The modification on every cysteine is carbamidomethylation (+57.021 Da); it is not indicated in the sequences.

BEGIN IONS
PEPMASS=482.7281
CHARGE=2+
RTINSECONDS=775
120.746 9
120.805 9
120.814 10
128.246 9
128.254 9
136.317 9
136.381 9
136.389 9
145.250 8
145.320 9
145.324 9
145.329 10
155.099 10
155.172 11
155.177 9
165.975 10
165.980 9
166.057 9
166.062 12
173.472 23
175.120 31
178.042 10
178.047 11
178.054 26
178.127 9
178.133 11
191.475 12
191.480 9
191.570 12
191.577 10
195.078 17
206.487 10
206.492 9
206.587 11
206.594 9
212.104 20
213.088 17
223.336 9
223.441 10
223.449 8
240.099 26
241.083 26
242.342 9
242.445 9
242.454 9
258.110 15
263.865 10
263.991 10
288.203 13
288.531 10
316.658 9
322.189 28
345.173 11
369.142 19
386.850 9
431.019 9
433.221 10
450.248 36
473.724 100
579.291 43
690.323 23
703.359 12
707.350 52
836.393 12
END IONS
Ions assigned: 175.120 = y1, 240.099 = b2-H2O, 241.083 = b2-NH3, 258.110 = b2, 322.189 = y2, 345.173 = y5-H2O 2+, 369.142 = b3-NH3, 433.221 = y3-NH3, 450.248 = y3, 473.724 = precursor-H2O 2+, 579.291 = y4, 690.323 = y5-NH3, 707.350 = y5, 836.393 = y6
Call: QEQEQFR
How sure: 0.99
Mods: none
Error: +0.7 ppm
Matched intensity: 44%
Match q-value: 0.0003
Protein: Probable periplasmic serine endoprotease DegP-like (degP, Q1Q2D9)
Residues: 98-104

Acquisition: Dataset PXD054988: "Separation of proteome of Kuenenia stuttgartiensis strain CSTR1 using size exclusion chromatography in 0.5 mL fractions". Derived from Candidatus Kuenenia stuttgartensis. Experimental condition: run type: fraction series; strain: CSTR1; material: cell extract; extract: size exclusion fraction F3 (0.5 mL); fraction: F3. The enzyme used for digestion was trypsin. Data were collected with HCD fragmentation on Orbitrap Fusion.